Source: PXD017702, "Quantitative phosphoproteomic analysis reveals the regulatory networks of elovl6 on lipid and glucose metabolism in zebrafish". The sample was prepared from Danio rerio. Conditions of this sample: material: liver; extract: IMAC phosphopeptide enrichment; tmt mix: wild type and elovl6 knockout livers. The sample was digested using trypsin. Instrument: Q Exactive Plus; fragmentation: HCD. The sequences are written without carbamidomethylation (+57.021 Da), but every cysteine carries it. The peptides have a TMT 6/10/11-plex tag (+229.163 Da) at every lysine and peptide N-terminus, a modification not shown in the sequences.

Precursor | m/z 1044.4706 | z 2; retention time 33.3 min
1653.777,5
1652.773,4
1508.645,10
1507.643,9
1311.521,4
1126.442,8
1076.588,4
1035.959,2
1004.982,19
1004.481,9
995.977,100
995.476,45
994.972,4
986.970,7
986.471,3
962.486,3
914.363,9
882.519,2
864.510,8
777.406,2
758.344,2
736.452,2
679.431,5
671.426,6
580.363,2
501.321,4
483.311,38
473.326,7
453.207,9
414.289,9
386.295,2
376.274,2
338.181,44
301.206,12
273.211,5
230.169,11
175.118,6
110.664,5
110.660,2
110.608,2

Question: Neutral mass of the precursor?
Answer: Using (m/z − 1.00728) × 2, the mass is 2086.927 Da.

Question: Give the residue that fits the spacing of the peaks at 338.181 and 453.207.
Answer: The gap amounts to 115.026; the matching residue is aspartate (D) at residue mass 115.027.

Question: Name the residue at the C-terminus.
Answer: Arginine (R)

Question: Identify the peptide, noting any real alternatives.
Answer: ALS(ph)PVGQPDCSVDDYR [near certain, 99%]

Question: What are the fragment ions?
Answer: precursor-H3PO4^2+ isotope = 995.977, precursor-H3PO4^2+ = 995.476, y2 = 338.181, b3-H3PO4 = 483.311, b1 = 301.206, cleaved tag = 230.169, y13 isotope = 1508.645, y7 = 914.363, y13 = 1507.643, y3 = 453.207, b2 = 414.289, y9 = 1126.442, b7-H3PO4 = 864.510, y1 = 175.118, b14-H3PO4 isotope = 1653.777, b5-H3PO4 = 679.431, a1 = 273.211, b14-H3PO4 = 1652.773, y11 = 1311.521, b9-H3PO4 = 1076.588, b7 = 962.486, a2 = 386.295, precursor-NH3^2+ = 1035.959, b4-H3PO4 = 580.363, b6-H3PO4 = 736.452, b5 = 777.406

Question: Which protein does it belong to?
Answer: Microtubule-actin cross-linking factor 1 isoform X1 (macf1a, A0AB32T8N6), residues 4940 to 4955.

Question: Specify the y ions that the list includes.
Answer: y1, y2, y3, y7, y9, y11 and y13.

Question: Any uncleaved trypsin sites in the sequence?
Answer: Missed cleavages: none.